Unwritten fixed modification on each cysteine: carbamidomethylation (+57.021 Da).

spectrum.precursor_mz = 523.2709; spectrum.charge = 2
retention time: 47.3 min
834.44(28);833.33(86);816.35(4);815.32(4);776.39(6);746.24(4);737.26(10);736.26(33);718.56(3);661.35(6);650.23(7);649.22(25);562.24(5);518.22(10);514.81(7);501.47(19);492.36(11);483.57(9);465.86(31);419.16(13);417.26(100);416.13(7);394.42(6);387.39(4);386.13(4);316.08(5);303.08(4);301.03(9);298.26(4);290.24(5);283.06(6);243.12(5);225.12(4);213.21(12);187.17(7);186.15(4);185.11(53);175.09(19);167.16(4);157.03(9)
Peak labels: y1 175.09, y2 290.24, y3 419.16, y4 518.22, y5 649.22, y6 736.26, y7 833.33, y7^2 417.26, b2 213.21, y1-H2O 157.03, y7-H2O 815.32, y7-NH3 816.35, a2 185.11, y5+i 650.23, y6+i 737.26, y7+i 834.44
Putative peptide: IVPSMVEDR
Estimated confidence: very strong
Other candidates: none close
Modifications: none
Molecular formula: C44H76N12O15S
Calculated monoisotopic mass: 1044.5274 Da
Cleavages seen: 7 of 8
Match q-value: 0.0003
Species: Danio rerio
Stretches of unproven order: I1-V2

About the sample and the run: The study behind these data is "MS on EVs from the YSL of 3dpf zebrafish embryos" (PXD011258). Sample: Danio rerio. Conditions of this sample: material: extracellular vesicles. The digesting enzyme was trypsin. Recorded with HCD fragmentation (instrument: LTQ Orbitrap). Fragment masses are of low resolution, good to about 0.5 m/z.